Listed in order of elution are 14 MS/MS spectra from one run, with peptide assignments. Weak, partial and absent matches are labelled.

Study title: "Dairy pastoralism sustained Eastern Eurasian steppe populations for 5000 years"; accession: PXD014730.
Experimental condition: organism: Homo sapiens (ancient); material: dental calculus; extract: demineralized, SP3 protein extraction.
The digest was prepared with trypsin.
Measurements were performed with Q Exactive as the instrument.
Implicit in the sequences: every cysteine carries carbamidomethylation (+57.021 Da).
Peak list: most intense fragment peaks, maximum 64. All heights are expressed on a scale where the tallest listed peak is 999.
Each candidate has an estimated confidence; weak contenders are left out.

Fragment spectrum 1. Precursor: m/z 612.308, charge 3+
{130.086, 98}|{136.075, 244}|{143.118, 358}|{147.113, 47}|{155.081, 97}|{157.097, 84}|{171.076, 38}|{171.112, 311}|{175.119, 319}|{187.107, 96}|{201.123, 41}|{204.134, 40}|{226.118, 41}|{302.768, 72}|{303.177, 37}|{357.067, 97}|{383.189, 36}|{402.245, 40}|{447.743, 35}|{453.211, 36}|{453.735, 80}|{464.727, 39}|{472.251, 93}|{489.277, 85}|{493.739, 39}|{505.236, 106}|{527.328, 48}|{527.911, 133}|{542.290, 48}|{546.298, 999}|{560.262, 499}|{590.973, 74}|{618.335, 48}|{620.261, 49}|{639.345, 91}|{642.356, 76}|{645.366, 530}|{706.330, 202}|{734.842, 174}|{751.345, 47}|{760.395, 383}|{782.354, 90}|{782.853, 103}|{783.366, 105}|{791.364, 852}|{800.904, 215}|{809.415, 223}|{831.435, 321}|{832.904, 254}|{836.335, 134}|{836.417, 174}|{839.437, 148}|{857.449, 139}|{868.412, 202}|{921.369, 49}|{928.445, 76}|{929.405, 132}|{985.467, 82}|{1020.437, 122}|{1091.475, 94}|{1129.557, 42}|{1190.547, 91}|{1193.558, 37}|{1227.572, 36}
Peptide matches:
  VSVTRN(deam)GGTMADVGSVQR | 0.85
Backbone bonds with an ion: 9 of 17
Assignments: 175.119 y1 +R, 303.177 y2 +Q, 402.245 y3 +V, 489.277 y4 +S, 546.298 y5 +G, 645.366 y6 +V, 760.395 y7 +D, 831.435 y8 +A, 187.107 b2 +VS, 1190.547 b12, 472.251 y4-NH3, 493.739 b10-H2O²⁺

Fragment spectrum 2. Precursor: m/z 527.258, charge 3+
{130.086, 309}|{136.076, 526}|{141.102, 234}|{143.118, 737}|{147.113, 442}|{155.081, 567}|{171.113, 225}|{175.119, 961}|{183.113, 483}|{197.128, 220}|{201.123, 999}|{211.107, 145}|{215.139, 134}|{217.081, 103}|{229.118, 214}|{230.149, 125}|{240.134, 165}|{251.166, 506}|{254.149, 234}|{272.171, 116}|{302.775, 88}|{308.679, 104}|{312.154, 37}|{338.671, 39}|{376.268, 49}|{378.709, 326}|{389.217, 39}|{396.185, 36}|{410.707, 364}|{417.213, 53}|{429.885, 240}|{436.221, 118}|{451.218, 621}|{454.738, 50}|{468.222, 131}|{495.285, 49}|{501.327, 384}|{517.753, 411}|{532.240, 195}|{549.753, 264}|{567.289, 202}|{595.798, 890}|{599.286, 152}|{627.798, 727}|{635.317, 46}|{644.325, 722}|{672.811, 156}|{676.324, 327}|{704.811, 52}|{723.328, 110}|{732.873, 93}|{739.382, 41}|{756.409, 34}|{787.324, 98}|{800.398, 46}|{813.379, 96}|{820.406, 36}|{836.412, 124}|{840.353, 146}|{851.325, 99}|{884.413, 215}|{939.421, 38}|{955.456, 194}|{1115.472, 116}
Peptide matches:
  EVPGVYDM(ox)GN(deam)AVRR | 0.99
Backbone bonds with an ion: 9 of 13
Assignments: 175.119 y1 +R, 501.327 y4 +AVR, 251.166 y4²⁺, 308.679 y5²⁺ +N(deam), 820.406 y7 +M(ox)G, 410.707 y7²⁺, 468.222 y8²⁺ +D, 549.753 y9²⁺ +Y, 599.286 y10²⁺ +V, 627.798 y11²⁺ +G, 676.324 y12²⁺ +P, 451.218 y12³⁺, 229.118 b2 +EV, 756.409 y7-CH4SO, 378.709 y7-CH4SO²⁺, 436.221 y8-CH4SO²⁺, 517.753 y9-CH4SO²⁺, 567.289 y10-CH4SO²⁺, 595.798 y11-CH4SO²⁺, 644.325 y12-CH4SO²⁺, 211.107 b2-H2O, 201.123 a2, 254.149 int. VPG, 417.213 int. PGVY, 532.240 int. PGVYD, 136.076 immonium Y

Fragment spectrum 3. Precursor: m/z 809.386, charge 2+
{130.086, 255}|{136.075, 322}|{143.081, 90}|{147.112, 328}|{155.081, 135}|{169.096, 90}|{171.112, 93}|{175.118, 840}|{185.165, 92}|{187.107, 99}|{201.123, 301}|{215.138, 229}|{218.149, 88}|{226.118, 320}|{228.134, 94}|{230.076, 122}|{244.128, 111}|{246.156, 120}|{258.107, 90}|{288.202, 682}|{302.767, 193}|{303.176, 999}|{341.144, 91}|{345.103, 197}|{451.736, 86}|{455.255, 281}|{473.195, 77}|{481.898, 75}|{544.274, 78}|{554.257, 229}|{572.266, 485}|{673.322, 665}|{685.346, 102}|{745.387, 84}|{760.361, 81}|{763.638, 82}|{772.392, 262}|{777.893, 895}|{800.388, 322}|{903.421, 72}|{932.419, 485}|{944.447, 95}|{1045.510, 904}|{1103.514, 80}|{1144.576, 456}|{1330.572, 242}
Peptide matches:
  GGDDKVLCVPASDQR at M+1 | 0.50
  GGDDKVLCVPSADQR at M+1 | 0.40
The evidence is split between these peptides.
Assignments under the best match: 175.118 y1 +R, 303.176 y2 +Q, 673.322 y6, 772.392 y7 +V, 932.419 y8 +C, 1045.510 y9 +L, 1144.576 y10 +V, 230.076 b3 +GGD, 345.103 b4 +D, 473.195 b5 +K, 572.266 b6 +V, 685.346 b7 +L, 944.447 b9 +CV, 554.257 b6-H2O, 544.274 a6, 169.096 int. PA, 244.128 int. DK

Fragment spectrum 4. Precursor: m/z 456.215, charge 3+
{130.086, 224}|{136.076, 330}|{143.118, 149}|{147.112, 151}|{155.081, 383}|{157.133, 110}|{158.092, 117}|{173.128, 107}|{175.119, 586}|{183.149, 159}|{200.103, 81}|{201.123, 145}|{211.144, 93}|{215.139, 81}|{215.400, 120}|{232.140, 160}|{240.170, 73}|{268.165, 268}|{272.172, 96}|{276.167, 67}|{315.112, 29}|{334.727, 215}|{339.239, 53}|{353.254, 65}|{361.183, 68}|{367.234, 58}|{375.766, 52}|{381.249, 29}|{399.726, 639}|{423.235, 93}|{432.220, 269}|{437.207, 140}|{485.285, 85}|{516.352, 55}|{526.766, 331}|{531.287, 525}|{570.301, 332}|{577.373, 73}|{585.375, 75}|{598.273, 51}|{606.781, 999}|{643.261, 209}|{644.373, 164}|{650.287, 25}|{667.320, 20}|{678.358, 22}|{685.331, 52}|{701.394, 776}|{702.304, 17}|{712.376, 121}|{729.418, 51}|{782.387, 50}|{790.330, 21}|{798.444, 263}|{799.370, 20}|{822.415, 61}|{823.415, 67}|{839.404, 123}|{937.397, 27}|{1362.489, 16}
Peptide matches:
  GPCGRGPDFFTR | 0.99
Backbone bonds with an ion: 10 of 11; Cleavage: one end was not made by the enzyme
Assignments: 175.119 y1 +R, 276.167 y2 +T, 423.235 y3 +F, 570.301 y4 +F, 685.331 y5 +D, 782.387 y6 +P, 839.404 y7 +G, 526.766 y9²⁺ +GR, 606.781 y10²⁺ +C, 437.207 y11³⁺ +P, 155.081 b2 +GP, 315.112 b3 +C, 158.092 y1-NH3, 667.320 y5-H2O, 598.273 y10-NH3²⁺

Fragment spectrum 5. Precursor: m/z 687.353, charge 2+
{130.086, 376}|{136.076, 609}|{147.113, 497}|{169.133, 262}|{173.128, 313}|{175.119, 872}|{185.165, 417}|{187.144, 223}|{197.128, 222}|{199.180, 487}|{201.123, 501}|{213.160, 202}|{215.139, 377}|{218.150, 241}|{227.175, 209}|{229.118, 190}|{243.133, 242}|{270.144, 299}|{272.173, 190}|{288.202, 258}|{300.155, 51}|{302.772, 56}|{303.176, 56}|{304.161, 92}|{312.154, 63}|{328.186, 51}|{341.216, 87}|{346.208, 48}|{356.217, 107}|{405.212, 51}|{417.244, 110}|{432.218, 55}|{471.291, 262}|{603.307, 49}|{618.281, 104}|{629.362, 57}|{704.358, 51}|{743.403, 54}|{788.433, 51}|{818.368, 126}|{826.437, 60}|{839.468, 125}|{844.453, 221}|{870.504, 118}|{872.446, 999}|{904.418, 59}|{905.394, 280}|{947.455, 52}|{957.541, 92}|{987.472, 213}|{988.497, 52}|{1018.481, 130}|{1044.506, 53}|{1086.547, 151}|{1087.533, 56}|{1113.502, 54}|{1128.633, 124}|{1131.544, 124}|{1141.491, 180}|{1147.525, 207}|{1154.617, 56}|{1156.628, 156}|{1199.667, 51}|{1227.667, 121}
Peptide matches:
  LIELSAEADQQ(deam)R | 0.55
  LIELSAEADQ(deam)QR | 0.45
These differ only in where the modification sits.
Assignments under the best match: 175.119 y1 +R, 304.161 y2 +Q(deam), 432.218 y3 +Q, 618.281 y5 +AD, 818.368 y7 +AE, 905.394 y8 +S, 1018.481 y9 +L, 1147.525 y10 +E, 227.175 b2 +LI, 356.217 b3 +E, 199.180 a2

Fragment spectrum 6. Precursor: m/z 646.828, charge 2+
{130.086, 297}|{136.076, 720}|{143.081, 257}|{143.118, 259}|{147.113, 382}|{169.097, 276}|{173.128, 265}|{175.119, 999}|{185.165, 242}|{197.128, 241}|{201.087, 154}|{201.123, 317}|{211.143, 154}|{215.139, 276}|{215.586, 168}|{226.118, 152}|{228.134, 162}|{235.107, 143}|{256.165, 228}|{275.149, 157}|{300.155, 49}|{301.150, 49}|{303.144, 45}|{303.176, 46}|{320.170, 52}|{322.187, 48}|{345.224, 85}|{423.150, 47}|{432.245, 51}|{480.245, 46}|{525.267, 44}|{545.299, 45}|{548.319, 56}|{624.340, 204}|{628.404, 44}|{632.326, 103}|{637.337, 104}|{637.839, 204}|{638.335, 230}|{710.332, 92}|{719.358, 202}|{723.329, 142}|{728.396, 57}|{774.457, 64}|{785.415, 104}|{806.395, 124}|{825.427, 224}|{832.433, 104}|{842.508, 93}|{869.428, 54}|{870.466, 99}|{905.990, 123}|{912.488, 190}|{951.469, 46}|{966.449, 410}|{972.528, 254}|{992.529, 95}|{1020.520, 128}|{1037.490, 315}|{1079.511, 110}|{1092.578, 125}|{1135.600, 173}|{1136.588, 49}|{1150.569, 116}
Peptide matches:
  AALAGW(kyn)SAEDVAK | 0.90
Backbone bonds with an ion: 7 of 12
Assignments: 147.113 y1 +K, 432.245 y4 +DVA, 632.326 y6 +AE, 719.358 y7 +S, 966.449 y9 +GW(kyn), 1037.490 y10 +A, 1150.569 y11 +L, 143.081 b2 +AA, 256.165 b3 +L, 130.086 y1-NH3, 201.123 y2-NH3

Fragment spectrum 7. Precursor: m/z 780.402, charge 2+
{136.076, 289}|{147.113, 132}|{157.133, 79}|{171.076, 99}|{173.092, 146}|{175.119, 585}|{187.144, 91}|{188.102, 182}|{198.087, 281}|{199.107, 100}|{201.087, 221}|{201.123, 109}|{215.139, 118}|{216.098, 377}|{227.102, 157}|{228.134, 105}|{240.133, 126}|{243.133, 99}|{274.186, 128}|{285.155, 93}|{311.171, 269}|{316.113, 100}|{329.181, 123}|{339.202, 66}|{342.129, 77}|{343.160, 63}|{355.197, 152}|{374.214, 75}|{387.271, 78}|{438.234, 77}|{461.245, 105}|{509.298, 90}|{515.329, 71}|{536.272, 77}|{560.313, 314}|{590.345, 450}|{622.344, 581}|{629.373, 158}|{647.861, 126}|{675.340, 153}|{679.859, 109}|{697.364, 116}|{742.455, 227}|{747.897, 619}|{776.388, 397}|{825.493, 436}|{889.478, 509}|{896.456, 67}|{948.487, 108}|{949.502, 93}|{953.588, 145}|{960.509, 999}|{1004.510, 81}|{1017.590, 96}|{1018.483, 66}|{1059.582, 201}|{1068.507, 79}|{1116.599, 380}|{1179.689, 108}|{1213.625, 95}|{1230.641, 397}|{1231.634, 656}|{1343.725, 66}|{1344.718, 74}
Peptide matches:
  AEDPEKM(ox)LNQLVR at M+1 | 0.99
Backbone bonds with an ion: 9 of 12
Assignments: 175.119 y1 +R, 274.186 y2 +V, 387.271 y3 +L, 515.329 y4 +Q, 629.373 y5 +N, 742.455 y6 +L, 1017.590 y8 +KM(ox), 509.298 y8²⁺, 622.344 y10²⁺ +PE, 679.859 y11²⁺ +D, 201.087 b2 +AE, 316.113 b3 +D, 825.493 y7-CH4SO, 953.588 y8-CH4SO, 1179.689 y10-CH4SO, 590.345 y10-CH4SO²⁺, 647.861 y11-CH4SO²⁺, 173.092 a2, 747.897 precursor-CH4SO²⁺, 342.129 int. EDP, 355.197 int. PEK

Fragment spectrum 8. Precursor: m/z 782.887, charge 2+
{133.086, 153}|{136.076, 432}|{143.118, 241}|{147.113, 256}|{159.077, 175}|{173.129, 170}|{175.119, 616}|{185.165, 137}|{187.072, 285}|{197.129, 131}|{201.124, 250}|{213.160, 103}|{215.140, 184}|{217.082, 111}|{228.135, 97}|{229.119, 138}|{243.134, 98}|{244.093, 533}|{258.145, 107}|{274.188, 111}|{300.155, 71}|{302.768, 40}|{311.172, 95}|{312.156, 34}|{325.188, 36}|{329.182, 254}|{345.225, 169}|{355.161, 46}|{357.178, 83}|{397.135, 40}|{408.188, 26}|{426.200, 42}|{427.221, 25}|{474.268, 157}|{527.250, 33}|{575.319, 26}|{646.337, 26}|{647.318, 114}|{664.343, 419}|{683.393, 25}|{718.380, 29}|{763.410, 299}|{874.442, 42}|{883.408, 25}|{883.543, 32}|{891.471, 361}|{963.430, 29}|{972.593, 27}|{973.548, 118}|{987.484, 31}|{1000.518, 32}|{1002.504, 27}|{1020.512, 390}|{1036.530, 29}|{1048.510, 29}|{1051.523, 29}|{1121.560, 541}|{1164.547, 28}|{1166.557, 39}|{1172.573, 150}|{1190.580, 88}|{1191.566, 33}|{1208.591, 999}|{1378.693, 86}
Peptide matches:
  GEGLSTEQVW(kyn)EAVR | 0.90
Backbone bonds with an ion: 12 of 13
Assignments: 175.119 y1 +R, 274.188 y2 +V, 345.225 y3 +A, 474.268 y4 +E, 664.343 y5 +W(kyn), 763.410 y6 +V, 891.471 y7 +Q, 1020.512 y8 +E, 1121.560 y9 +T, 1208.591 y10 +S, 1378.693 y12 +GL, 187.072 b2 +GE, 244.093 b3 +G, 357.178 b4 +L, 646.337 y5-H2O, 647.318 y5-NH3, 874.442 y7-NH3, 1002.504 y8-H2O, 1190.580 y10-H2O, 1191.566 y10-NH3, 426.200 b5-H2O, 527.250 b6-H2O, 159.077 a2, 329.182 a4, 173.129 int. LS-CO, 201.124 int. LS, 228.135 int. QV, 258.145 int. GLS, 300.155 int. EGL

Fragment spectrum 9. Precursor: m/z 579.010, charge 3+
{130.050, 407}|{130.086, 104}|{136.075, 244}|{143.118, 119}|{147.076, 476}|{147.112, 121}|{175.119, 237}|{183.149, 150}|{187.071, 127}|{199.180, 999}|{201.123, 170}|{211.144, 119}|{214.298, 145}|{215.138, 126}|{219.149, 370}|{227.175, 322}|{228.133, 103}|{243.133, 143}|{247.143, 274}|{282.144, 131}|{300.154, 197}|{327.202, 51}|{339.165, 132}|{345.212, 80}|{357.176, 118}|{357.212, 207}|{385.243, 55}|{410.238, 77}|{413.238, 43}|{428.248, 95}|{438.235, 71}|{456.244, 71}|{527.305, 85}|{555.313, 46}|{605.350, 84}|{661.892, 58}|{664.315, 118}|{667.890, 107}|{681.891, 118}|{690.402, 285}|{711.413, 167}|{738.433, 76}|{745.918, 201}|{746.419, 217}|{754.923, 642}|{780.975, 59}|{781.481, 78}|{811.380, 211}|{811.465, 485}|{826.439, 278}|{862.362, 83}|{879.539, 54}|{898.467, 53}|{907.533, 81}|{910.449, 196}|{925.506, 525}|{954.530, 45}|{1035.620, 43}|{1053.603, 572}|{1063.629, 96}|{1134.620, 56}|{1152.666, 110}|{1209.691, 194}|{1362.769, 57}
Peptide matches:
  ILEGLGVKVDRPTPLQ | 0.99
Backbone bonds with an ion: 14 of 15; Cleavage: one end was not made by the enzyme
Assignments: 147.076 y1 +Q, 357.212 y3 +PL, 555.313 y5 +PT, 711.413 y6 +R, 826.439 y7 +D, 925.506 y8 +V, 1053.603 y9 +K, 527.305 y9²⁺, 1152.666 y10 +V, 1209.691 y11 +G, 605.350 y11²⁺, 661.892 y12²⁺ +L, 690.402 y13²⁺ +G, 754.923 y14²⁺ +E, 811.465 y15²⁺ +L, 227.175 b2 +IL, 413.238 b4 +EG, 738.433 b14²⁺, 130.050 y1-NH3, 243.133 y2-NH3, 1362.769 y13-NH3, 681.891 y13-NH3²⁺, 745.918 y14-H2O²⁺, 199.180 a2, 385.243 a4, 183.149 int. PL-CO, 187.071 int. EG, 211.144 int. PL, 228.133 int. GLG, 282.144 int. LEG-H2O, 300.154 int. LEG, 327.202 int. GLGV, 357.176 int. EGLG, 746.419 y14-H2O²⁺+i

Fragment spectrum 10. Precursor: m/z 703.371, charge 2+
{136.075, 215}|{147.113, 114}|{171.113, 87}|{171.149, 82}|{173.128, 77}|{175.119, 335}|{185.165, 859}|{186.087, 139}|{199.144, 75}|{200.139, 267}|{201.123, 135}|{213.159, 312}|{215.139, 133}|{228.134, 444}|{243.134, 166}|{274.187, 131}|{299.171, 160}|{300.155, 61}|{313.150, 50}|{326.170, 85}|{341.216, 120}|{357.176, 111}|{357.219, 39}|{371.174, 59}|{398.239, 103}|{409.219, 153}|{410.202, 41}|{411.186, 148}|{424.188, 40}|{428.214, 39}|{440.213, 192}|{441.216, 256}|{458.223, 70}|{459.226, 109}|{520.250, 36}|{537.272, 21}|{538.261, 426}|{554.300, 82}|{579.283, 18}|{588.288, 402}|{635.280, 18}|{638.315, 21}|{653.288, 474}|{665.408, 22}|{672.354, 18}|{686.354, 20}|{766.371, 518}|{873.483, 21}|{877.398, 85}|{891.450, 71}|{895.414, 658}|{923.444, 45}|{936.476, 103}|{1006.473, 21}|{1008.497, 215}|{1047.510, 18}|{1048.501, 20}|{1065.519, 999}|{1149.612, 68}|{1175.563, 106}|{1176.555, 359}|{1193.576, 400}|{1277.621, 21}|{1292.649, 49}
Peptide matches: unknown

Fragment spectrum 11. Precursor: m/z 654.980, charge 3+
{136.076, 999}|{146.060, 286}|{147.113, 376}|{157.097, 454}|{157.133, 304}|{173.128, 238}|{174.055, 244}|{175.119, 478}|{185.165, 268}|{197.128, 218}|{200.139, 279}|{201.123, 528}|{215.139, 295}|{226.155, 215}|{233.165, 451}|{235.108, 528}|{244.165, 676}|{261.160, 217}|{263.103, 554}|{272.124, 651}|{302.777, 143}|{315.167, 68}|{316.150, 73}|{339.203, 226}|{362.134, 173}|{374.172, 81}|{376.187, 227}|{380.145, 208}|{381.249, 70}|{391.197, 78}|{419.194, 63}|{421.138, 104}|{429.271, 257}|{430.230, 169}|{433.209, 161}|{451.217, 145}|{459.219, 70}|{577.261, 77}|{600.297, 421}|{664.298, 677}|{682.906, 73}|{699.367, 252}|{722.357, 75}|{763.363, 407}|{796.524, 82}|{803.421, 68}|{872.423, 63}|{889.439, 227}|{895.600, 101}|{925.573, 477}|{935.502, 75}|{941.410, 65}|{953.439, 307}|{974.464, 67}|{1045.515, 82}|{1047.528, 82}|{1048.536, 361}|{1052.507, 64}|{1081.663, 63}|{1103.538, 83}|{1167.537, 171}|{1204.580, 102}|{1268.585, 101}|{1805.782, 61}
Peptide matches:
  GVDFLYTDVW(kyn)VSM(ox)GEPK | 0.90
Backbone bonds with an ion: 13 of 16
Assignments: 147.113 y1 +K, 244.165 y2 +P, 430.230 y4 +GE, 577.261 y5 +M(ox), 664.298 y6 +S, 763.363 y7 +V, 953.439 y8 +W(kyn), 1052.507 y9 +V, 1167.537 y10 +D, 1268.585 y11 +T, 157.097 b2 +GV, 272.124 b3 +D, 419.194 b4 +F, 226.155 y2-H2O, 600.297 y6-CH4SO, 699.367 y7-CH4SO, 889.439 y8-CH4SO, 1103.538 y10-CH4SO, 1204.580 y11-CH4SO, 391.197 a4, 316.150 int. TDV, 362.134 int. YTD-H2O, 376.187 int. DFL, 380.145 int. YTD, 421.138 int. SM(ox)GE, 136.076 immonium Y

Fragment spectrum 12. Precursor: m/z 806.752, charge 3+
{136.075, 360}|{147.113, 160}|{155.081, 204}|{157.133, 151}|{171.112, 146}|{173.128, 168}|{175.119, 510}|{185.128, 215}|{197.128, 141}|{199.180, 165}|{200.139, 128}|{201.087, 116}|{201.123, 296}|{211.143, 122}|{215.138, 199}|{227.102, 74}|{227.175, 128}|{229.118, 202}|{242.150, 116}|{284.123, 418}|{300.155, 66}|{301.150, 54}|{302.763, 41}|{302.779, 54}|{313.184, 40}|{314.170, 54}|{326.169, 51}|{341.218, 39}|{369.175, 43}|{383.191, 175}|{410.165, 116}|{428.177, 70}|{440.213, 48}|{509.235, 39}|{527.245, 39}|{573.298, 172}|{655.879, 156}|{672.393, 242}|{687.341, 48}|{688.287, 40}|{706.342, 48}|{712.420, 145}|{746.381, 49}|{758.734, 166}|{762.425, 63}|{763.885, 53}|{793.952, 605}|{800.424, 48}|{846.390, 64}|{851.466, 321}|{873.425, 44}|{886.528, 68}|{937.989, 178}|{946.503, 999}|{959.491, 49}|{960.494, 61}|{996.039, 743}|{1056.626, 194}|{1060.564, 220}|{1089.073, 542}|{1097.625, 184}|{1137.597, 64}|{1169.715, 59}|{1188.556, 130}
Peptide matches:
  SGPGEVW(kyn)DYLGRPEILAGQLTR | 0.90
Backbone bonds with an ion: 11 of 21
Assignments: 175.119 y1 +R, 1097.625 y10, 655.879 y12²⁺ +GR, 712.420 y13²⁺ +L, 793.952 y14²⁺ +Y, 851.466 y15²⁺ +D, 946.503 y16²⁺ +W(kyn), 996.039 y17²⁺ +V, 1060.564 y18²⁺ +E, 1089.073 y19²⁺ +G, 1137.597 y20²⁺ +P, 758.734 y20³⁺, 428.177 b5, 527.245 b6 +V, 937.989 y16-NH3²⁺, 410.165 b5-H2O, 509.235 b6-H2O, 155.081 int. GP, 157.133 int. LA-CO, 171.112 int. LG, 185.128 int. LA, 197.128 int. LT-H2O, 199.180 int. IL-CO, 201.123 int. EV-CO, 215.138 int. LT, 227.102 int. PE, 227.175 int. IL, 229.118 int. EV, 242.150 int. QL, 284.123 int. PGE, 383.191 int. PGEV, 688.287 int. PGEVW(kyn)D, 136.075 immonium Y

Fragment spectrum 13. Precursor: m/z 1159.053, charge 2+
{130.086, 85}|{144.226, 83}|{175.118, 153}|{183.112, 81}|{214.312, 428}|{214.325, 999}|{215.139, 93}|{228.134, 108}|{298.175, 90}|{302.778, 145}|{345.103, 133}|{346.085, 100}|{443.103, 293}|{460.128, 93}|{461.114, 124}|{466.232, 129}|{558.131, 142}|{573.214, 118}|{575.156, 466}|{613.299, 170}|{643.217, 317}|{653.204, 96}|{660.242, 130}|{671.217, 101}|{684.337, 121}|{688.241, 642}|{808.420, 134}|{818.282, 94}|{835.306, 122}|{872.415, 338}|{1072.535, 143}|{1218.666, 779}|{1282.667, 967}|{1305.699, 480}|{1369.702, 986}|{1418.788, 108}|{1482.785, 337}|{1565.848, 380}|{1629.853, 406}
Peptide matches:
  NDN(deam)DN(deam)IFLSPLSISTAFAM(ox)TK | 0.45
  N(deam)DN(deam)DNIFLSPLSISTAFAM(ox)TK | 0.40
  N(deam)DNDN(deam)IFLSPLSISTAFAM(ox)TK | 0.10
These differ only in where the modification sits.
Assignments under the best match: 466.232 y4, 613.299 y5 +F, 684.337 y6 +A, 872.415 y8 +ST, 1072.535 y10 +SI, 1282.667 y12 +PL, 1369.702 y13 +S, 1482.785 y14 +L, 1629.853 y15 +F, 345.103 b3 +NDN(deam), 460.128 b4 +D, 575.156 b5 +N(deam), 688.241 b6 +I, 835.306 b7 +F, 130.086 y1-NH3, 808.420 y8-CH4SO, 1218.666 y12-CH4SO, 1305.699 y13-CH4SO, 1418.788 y14-CH4SO, 1565.848 y15-CH4SO, 443.103 b4-NH3, 558.131 b5-NH3, 671.217 b6-NH3, 818.282 b7-NH3, 660.242 a6, 298.175 int. LSP, 346.085 int. DN(deam)D, 461.114 int. DN(deam)DN(deam)

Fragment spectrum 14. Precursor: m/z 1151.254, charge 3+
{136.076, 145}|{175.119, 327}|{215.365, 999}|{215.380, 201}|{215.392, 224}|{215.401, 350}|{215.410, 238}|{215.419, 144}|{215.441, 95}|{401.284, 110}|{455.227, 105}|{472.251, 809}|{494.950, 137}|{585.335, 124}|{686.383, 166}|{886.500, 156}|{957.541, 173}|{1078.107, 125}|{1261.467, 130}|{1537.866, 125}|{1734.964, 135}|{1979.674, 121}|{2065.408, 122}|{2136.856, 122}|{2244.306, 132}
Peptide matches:
  ANPSM(ox)FN(deam)GIVVDYYGAPTPLQQLASLTIPEAR at M+1 | 0.25
  ANPSM(ox)FNGIVVDYYGAPTPLQQLASLTIPEAR at M+2 | 0.20
  ANP(ox)SMFNGIVVDYYGAPTPLQQLASLTIPEAR at M+2 | 0.05
Assignments under the best match: 175.119 y1 +R, 472.251 y4 +PEA, 585.335 y5 +I, 686.383 y6 +T, 886.500 y8 +SL, 957.541 y9 +A, 1734.964 y16, 455.227 y4-NH3, 136.076 immonium Y